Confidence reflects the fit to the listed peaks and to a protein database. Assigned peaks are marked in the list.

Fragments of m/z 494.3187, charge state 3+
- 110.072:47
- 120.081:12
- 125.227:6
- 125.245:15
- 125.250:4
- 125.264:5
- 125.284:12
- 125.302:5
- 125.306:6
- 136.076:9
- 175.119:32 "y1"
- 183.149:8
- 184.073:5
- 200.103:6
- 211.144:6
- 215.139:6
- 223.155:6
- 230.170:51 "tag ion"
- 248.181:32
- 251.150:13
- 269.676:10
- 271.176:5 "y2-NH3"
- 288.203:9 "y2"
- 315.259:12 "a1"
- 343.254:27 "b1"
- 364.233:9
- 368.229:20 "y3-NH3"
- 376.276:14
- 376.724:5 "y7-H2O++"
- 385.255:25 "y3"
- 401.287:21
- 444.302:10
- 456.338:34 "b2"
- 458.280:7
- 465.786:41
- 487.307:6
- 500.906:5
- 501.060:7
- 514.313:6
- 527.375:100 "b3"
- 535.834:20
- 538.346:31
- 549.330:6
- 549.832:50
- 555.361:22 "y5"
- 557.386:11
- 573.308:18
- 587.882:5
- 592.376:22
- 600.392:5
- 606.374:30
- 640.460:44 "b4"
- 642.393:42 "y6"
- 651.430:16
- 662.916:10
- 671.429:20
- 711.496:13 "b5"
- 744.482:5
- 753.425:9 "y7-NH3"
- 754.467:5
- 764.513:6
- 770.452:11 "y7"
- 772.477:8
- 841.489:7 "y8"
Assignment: [TMT6plex]-LIAIAQSGLPLR
Match probability: 0.99
Modifications: a TMT 6/10/11-plex tag on the N-terminus
Formula: C65[13C]4H122N17[15N]O17
Monoisotopic mass: 1479.9340 Da
Intensity explained: 44%
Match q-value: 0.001
Protein's organism: Gadus morhua
Precursor neutral mass: 1479.934 Da
Order taken from the database: G8-L9

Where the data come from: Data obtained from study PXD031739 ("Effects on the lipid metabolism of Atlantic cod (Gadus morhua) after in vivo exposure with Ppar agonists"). The biological material was derived from Gadus morhua. Experimental condition: material: liver. Protease: trypsin. The fragmentation method was HCD, and the measurements were made on Q Exactive.